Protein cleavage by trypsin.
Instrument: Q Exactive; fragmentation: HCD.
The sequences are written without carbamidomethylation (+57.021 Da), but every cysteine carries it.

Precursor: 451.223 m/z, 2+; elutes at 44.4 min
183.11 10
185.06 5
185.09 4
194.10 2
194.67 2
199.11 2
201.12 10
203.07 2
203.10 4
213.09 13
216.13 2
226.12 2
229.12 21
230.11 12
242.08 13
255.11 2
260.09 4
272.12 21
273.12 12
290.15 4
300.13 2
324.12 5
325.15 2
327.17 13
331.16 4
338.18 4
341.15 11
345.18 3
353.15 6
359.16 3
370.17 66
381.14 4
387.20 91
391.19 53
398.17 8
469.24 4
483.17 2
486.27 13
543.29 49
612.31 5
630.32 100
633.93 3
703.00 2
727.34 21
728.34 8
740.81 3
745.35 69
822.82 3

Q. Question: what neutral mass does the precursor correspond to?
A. Using (m/z − 1.00728) × 2, the mass is 900.431 Da.

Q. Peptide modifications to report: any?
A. Yes, the peptide bears carbamylation on the N-terminus.

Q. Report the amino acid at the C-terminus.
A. That is arginine (R).

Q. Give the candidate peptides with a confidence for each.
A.
1. [Carbamyl]-LDSGVPDR, very likely, 90%

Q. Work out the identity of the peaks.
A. internal DS-H2O = 185.06, internal PD-CO = 185.09, internal DS = 203.07, internal PD = 213.09, internal DSG-H2O = 242.08, internal DSG = 260.09, b_2 = 272.12, y_2-NH3 = 273.12, y_2 = 290.15, a_3 = 331.16, b_3-H2O = 341.15, b_3 = 359.16, y_3-NH3 = 370.17, y_3 = 387.20, b_4-H2O = 398.17, y_4-NH3 = 469.24, y_4 = 486.27, y_5 = 543.29, y_6 = 630.32, y_7-H2O = 727.34, y_7 = 745.35

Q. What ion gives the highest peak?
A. m/z: 630.32 | Ion: y_6 | Description: the last 6 residues (SGVPDR), charge 1+

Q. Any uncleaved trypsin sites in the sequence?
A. Missed cleavages: none.

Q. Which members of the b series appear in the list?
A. b2 and b3.

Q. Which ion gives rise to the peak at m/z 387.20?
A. The signal at m/z 387.20 corresponds to y_3, namely the last 3 residues (PDR), charge 1+.